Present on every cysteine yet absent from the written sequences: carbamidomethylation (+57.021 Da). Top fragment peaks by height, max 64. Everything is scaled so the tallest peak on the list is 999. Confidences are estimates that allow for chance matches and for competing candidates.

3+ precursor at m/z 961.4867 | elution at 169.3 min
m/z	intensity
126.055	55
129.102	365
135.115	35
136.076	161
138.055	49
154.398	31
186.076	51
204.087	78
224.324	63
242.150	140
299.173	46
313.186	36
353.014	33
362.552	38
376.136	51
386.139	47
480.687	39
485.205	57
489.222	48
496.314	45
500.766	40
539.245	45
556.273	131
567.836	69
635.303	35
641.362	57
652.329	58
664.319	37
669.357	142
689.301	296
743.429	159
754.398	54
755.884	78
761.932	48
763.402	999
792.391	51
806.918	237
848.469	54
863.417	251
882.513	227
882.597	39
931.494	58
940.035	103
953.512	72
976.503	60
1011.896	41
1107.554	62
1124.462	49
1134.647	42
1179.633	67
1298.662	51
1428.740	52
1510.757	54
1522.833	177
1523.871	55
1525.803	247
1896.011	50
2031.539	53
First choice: IQENALPMM[Oxidation]LAEPPQNLIAQSQSGTGK (confidence 45%); or IQENALPM[Oxidation]MLAEPPQNLIAQSQSGTGK (confidence 40%)
Source protein: ATP-dependent RNA helicase DDX19A (DDX19A, Q9NUU7); Neutral mass: 2881.438 Da
Annotated peaks for the first candidate: 129.102 [y1-18]; 242.150 [b2]; 299.173 [internal-NAL]; 313.186 [internal-IAQ]; 376.136 [internal-PMM[Oxidation]]; 489.222 [internal-LPMM[Oxidation]]; 539.245 [b5-17]; 556.273 [b5]; 641.362 [a6]; 652.329 [b6-17]; 664.319 [y7]; 669.357 [b6]; 689.301 [internal-PMM[Oxidation]LAE]; 754.398 [y15-18^2+]; 763.402 [y15^2+]; 792.391 [y8]; 863.417 [y9]; 976.503 [y10]; 1107.554 [y21^2+]; 1428.740 [y14]; 1525.803 [y15]

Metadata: The sample originates from Homo sapiens. Sample conditions: material: cells; strain: 143B.TK- and its rho0 derivative (mixed); method: SILAC labelling, Q Exactive; silac mix: rho0 cells versus parental 143B.TK- cells. The sample was digested using trypsin. How were the ions fragmented? By HCD.